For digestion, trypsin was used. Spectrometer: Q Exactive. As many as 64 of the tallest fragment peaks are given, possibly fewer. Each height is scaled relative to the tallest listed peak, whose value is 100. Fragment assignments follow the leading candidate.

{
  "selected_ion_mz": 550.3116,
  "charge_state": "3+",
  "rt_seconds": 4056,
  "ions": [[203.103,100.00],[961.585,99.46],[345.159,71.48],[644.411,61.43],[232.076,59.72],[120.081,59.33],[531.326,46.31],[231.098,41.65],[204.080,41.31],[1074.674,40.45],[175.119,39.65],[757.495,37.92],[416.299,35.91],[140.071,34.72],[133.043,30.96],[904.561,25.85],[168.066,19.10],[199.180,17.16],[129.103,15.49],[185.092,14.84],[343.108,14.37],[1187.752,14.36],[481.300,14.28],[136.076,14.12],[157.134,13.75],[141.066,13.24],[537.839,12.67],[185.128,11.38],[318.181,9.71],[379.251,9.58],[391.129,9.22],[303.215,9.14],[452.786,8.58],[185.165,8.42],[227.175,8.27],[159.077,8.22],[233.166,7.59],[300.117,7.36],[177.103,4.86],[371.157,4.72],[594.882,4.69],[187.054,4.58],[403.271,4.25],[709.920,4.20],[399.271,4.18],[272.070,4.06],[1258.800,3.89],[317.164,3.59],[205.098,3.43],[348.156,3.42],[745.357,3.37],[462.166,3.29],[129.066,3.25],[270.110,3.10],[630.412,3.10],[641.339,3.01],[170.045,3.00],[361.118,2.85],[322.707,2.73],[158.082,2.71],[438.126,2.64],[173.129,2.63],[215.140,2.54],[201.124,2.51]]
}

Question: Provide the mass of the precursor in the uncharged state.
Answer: 1647.913 Da, found by subtracting 1.00728 from the m/z and multiplying the difference by 3.

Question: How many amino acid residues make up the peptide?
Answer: 14 amino acid residues.

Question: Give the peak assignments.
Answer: 203.103 -> a2 | 961.585 -> y8 | 345.159 -> int(C(cam)AL) | 644.411 -> y5 | 232.076 -> int(C(cam)A) | 120.081 -> imm. F | 531.326 -> y4 | 231.098 -> b2 | 204.080 -> int(C(cam)A-CO) | 1074.674 -> y9 | 175.119 -> y1 | 757.495 -> y6 | 416.299 -> y3 | 133.043 -> imm. C(cam) | 904.561 -> y7 | 199.180 -> int(LL-CO) | 343.108 -> int(EC(cam)A-H2O) | 1187.752 -> y10 | 481.300 -> y8²⁺ | 157.134 -> int(AL-CO) | 537.839 -> y9²⁺ | 185.128 -> int(AL) | 318.181 -> int(LGF) | 379.251 -> y6²⁺ | 391.129 -> b3 | 303.215 -> y2 | 452.786 -> y7²⁺ | 227.175 -> int(LL) | 177.103 -> int(GF-CO) | 709.920 -> y12²⁺ | 399.271 -> y3-NH3 | 1258.800 -> y11 | 205.098 -> int(GF) | 745.357 -> b7 | 462.166 -> b4 | 361.118 -> int(EC(cam)A) | 322.707 -> y5²⁺

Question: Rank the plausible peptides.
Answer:
1. TEC(cam)ALLGFLLDLKR | 99%

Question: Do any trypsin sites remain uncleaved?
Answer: 1 missed: after K13.